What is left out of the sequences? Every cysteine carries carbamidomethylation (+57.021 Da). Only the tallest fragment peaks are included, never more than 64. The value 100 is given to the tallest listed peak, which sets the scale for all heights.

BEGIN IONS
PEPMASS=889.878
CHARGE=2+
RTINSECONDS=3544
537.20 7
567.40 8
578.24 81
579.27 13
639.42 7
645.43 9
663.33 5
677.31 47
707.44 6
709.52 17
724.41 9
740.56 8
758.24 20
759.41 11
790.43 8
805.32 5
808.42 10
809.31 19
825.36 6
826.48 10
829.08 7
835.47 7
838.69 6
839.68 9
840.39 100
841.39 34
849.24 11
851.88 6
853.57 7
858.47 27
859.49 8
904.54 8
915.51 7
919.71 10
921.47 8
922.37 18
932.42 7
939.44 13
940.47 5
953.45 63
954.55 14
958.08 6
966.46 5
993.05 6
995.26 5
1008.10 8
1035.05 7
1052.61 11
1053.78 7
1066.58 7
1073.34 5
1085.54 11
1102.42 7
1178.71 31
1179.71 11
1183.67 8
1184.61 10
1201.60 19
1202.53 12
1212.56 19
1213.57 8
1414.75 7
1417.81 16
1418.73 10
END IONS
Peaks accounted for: 578.24 = y5, 579.27 = y5 M+1, 677.31 = y6, 808.42 = y14++ or b7-H2O, 809.31 = b7-NH3, 840.39 = y7, 841.39 = y7 M+1, 921.47 = b8-H2O, 922.37 = b8-NH3, 939.44 = b8, 940.47 = b8 M+1, 953.45 = y8, 954.55 = y8 M+1, 1052.61 = y9, 1053.78 = y9 M+1, 1085.54 = b9-NH3, 1102.42 = b9, 1183.67 = b10-H2O, 1201.60 = b10, 1202.53 = b10 M+1, 1212.56 = y10, 1213.57 = y10 M+1, 1414.75 = y12
Best candidate: YSNSDCVIYVGCGER
Certainty: 99%
PTMs: only the fixed ones | Molecular formula: C73H111N21O27S2 | Share of listed intensity explained: 58% | Backbone bonds with an ion: 7 of 14 | Precursor neutral mass: 1777.741 Da

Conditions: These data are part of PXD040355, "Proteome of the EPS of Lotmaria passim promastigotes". Late-log promastigotes were incubated 16 h in serum-free BHT. The supernatant was filtered and ultracentrifuged at 100,000 x g. The pellet was concentrated by short SDS-PAGE, in-gel trypsin digested, desalted on C18, and analysed by reversed-phase LC-MS/MS on an LTQ Orbitrap Velos. Experimental condition: organism: Lotmaria passim; material: extracellular polymeric substances with extracellular vesicles from promastigotes; time: late-log phase; extract: 100,000 x g ultracentrifugation pellet, in-gel trypsin digest. The digestion used trypsin. Spectra from LTQ Orbitrap Velos, fragmentation method CID. Expect fragment mass errors of up to 0.5 m/z.